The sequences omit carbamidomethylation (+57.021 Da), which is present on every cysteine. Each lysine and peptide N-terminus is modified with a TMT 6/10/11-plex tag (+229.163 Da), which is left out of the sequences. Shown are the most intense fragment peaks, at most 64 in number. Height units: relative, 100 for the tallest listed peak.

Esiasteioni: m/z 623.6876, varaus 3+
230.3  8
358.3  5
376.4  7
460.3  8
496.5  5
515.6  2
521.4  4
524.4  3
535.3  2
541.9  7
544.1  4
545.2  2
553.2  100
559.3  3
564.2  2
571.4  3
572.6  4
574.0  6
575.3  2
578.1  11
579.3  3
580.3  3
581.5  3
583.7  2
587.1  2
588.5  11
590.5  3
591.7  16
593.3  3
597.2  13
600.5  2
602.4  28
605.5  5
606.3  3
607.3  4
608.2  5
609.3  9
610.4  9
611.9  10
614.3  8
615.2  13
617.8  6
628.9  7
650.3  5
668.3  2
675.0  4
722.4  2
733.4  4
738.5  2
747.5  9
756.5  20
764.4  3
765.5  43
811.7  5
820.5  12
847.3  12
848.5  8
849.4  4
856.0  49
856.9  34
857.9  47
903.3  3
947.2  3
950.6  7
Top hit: QYEDGQWKK, secure, 99%
PTMs: only the fixed ones; Matched intensity: 33%; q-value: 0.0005; Taxon: Homo sapiens; Measured neutral mass: 1868.041 Da; Residues whose order the peaks leave open: none
Identified fragments: y(1) 376.4, y(2) 733.4, y(3)(2+) 460.3, y(4)(2+) 524.4, y(5)(2+) 553.2, y(7)(2+) 675.0, y(8)(2+) 756.5, b(2) 521.4, b(3) 650.3, b(4) 765.5, b(6) 950.6, b(8)(2+) or y(8)-H2O(2+) 747.5

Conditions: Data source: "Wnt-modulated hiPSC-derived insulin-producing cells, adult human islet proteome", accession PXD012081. Sample origin: Homo sapiens. The sample: run type: fraction series; material: hiPSC-derived pancreatic endocrine cells and adult pancreatic islets (mixed in TMT pool); extract: basic pH reversed-phase peptide fraction. Digestion enzyme: trypsin. Fragmentation: CID; instrument: Orbitrap Fusion. MS2 resolution: low (0.5 m/z tolerance).